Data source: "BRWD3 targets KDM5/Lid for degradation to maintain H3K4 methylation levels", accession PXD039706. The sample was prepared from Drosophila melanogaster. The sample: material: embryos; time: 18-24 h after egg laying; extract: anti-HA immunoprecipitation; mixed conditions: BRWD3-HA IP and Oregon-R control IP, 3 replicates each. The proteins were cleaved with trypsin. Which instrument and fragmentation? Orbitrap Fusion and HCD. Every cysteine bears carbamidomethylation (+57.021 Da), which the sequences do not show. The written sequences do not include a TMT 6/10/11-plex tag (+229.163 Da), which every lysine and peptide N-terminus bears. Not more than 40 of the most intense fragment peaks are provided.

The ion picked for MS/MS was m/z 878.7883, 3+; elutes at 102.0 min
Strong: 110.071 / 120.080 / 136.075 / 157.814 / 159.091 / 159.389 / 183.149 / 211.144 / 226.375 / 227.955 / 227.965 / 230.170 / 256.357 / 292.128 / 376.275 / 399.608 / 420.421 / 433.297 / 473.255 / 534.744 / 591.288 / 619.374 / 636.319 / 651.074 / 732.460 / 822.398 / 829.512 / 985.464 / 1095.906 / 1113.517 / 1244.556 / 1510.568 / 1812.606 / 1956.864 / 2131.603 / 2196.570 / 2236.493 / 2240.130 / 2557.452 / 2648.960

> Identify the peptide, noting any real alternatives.
NEYWYQMYIDGLPIWGK
Posterior probability: 99%
Other candidates: none

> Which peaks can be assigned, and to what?
136.075 -> imm. Y | 822.398 -> b4 | 829.512 -> y5 | 1113.517 -> b6 | 619.374 -> y3 | 636.319 -> b3 | 183.149 -> internal LP-CO | 230.170 -> cleaved tag | 376.275 -> y1 | 159.091 -> imm. W | 1244.556 -> b7 | 985.464 -> b5 | 473.255 -> b2 | 433.297 -> y2 | 211.144 -> internal LP | 292.128 -> internal YQ | 732.460 -> y4

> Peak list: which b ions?
b2, b3, b4, b5, b6 and b7.

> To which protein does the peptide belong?
Transmembrane 9 superfamily member (TM9SF3, Q9VRN1), residues 129 to 145.